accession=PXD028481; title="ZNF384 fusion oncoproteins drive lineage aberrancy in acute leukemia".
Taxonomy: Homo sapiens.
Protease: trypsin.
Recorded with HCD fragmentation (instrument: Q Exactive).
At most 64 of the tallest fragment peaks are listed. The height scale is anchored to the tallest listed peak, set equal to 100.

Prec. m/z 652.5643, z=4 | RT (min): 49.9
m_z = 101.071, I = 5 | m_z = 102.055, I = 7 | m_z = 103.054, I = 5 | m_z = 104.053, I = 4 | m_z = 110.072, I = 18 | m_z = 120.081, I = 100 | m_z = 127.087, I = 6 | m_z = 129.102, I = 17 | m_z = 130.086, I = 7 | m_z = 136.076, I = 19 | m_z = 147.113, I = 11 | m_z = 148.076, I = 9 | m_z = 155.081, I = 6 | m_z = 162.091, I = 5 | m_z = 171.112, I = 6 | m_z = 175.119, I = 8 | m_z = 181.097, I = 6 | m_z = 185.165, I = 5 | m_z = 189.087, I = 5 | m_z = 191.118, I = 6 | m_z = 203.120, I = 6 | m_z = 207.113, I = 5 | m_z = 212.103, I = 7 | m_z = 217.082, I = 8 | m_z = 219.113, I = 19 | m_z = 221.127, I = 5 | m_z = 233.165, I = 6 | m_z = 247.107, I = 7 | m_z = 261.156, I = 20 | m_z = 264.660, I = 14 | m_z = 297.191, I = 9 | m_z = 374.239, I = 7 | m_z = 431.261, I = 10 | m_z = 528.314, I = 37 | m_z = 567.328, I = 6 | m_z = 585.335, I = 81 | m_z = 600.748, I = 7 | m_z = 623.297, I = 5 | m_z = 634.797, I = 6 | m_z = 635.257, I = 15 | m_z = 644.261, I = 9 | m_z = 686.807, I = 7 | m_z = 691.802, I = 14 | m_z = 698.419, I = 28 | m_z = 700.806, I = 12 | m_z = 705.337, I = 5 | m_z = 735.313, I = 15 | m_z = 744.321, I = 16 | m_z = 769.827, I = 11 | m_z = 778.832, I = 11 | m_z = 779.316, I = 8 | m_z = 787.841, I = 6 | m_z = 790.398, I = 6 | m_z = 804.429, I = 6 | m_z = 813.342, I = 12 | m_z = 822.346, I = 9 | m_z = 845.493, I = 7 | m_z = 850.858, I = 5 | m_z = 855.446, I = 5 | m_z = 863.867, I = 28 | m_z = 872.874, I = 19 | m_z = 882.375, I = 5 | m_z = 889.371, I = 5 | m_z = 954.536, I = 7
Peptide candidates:
- SEGTHFTESHSSLSSSTFLGPGLGGK (0.99)
Molecular formula: C112H171N31O41
Calculated monoisotopic mass: 2606.2249 Da
Bond coverage: 15 of 25
Protein's organism: Homo sapiens
Order taken from the database: S1-E2, G3-E8, S9-S11, S16-T17
Fragment annotation: 102.055 -> immonium E, 110.072 -> immonium H, 120.081 -> immonium F, 127.087 -> internal GP-CO, 129.102 -> y1-H2O+, 130.086 -> y1-NH3+, 147.113 -> y1+, 155.081 -> internal GP, 171.112 -> internal LG, 189.087 -> a2+, 212.103 -> internal GPG, 217.082 -> b2+, 261.156 -> y3+, 264.660 -> y6++, 374.239 -> y4+, 431.261 -> y5+, 528.314 -> y6+, 585.335 -> y7+, 600.748 -> b11++, 635.257 -> b12-H2O++, 644.261 -> b12++, 691.802 -> b13-H2O++, 698.419 -> y8+, 700.806 -> b13++, 735.313 -> b14-H2O++, 744.321 -> b14++, 778.832 -> b15-H2O++, 787.841 -> b15++, 822.346 -> b16-H2O++, 845.493 -> y9+, 872.874 -> b17-H2O++, 889.371 -> b8+